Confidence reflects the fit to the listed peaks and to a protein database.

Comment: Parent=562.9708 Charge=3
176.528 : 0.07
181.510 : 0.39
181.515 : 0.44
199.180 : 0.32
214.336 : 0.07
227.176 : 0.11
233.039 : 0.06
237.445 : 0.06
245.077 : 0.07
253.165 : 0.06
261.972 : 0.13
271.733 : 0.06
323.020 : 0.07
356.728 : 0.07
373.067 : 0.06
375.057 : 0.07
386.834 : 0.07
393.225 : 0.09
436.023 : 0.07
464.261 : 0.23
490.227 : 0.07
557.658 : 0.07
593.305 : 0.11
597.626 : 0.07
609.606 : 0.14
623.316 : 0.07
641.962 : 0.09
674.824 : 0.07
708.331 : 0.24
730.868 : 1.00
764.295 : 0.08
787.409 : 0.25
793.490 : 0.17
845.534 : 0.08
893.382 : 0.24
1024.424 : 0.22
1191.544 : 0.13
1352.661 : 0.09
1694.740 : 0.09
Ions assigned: 393.225 (y3 +AFR); 464.261 (y4 +A); 593.305 (y5 +E); 708.331 (y6 +D); 1191.544 (y10); 730.868 (y12²⁺ +IR); 787.409 (y13²⁺ +I); 227.176 (b2 +II); 793.490 (b7); 199.180 (a2); 245.077 (int(DE))
Hits: {"IIIRPAEWDEAAFR": "99%"}
Error: +1.0 ppm
Share of listed intensity explained: 47%
Bond coverage: 8 of 13
From protein: Protein kinase domain-containing protein (CHLRE_10g462350v5, A0A2K3DC05)
Residues: 117-130
Taxon: Chlamydomonas reinhardtii
Residues whose order the peaks leave open: I3-R4, P5-E7, A12-R14

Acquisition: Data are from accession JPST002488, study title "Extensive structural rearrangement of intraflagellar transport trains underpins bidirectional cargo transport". Organism of origin: Chlamydomonas reinhardtii. Sample details: strain: CC-4422 (dhc1b-3, mt+); genotype: dhc1b-3 temperature-sensitive dynein-2 heavy chain mutant; material: cilia; treatment: 34 °C for 10 hours, in situ DSSO cross-linking; medium: Tris-acetate-phosphate (TAP); extract: DSSO cross-linked peptides, size exclusion chromatography fraction; fraction: SEC B12. Proteins were cut into peptides with trypsin. Note that the instrument was Orbitrap Eclipse.